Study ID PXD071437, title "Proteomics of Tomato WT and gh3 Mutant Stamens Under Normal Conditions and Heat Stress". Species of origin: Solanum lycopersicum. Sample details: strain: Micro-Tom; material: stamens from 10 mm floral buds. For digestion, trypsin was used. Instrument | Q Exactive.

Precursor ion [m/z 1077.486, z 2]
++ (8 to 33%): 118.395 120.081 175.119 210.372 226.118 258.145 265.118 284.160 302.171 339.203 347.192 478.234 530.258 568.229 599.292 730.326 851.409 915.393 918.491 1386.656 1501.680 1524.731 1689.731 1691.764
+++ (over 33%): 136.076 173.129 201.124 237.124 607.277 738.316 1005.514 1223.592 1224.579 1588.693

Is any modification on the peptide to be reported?
Nope.

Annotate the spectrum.
y_10	1223.592
b_2	201.124
a_2	173.129
TY-CO internal	237.124
y_13	1588.693
y_5	607.277
y_6	738.316
imm. Y	136.076
b_3-H2O	284.160
y_12	1501.680
b_3	302.171
y_11	1386.656
TY internal	265.118
y_7	851.409
PQ internal	226.118
y_14	1689.731
PQL internal	339.203
y_4	478.234
PQLMEM internal	730.326
y_3	347.192
y_2-H2O	258.145
imm. F	120.081

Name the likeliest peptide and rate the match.
TVTYTSDYFPQLMEMAEK
Confidence in the match: 90%
Also possible: n/a

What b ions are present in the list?
b2 and b3.

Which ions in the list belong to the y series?
y3, y4, y5, y6, y7, y10, y11, y12, y13 and y14.